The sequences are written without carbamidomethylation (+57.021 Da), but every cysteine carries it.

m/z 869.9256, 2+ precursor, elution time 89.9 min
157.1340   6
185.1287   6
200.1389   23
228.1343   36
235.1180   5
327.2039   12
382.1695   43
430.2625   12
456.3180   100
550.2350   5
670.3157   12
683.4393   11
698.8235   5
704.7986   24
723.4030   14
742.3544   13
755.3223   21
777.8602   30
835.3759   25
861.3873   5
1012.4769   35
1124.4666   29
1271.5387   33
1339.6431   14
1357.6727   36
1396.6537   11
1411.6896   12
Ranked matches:
1. AIASGPTEPFRETPHE [90%]
Formula: C76H115N21O26
Error: +2.5 ppm
Share of listed intensity explained: 36%
Species: Pseudomonas putida
Observed mass: 1737.837 Da
Interpreted peaks: a2 157.1340, b2 185.1287, y3 382.1695, y11^2+ 670.3157, y12^2+ 698.8235, y13^2+ 742.3544, y14^2+ 777.8602, y8 1012.4769, y11 1339.6431, b13 1357.6727, y12 1396.6537

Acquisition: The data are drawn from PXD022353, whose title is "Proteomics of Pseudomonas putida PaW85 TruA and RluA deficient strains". organism=Pseudomonas putida KT2440. Sample details: strain: PaW85 (KT2440 isogenic); material: whole cells; genotype: rluA deletion; medium: M9 glucose + casamino acids; time: mid-log phase. Cleaved with trypsin. Spectrometer: LTQ Orbitrap XL.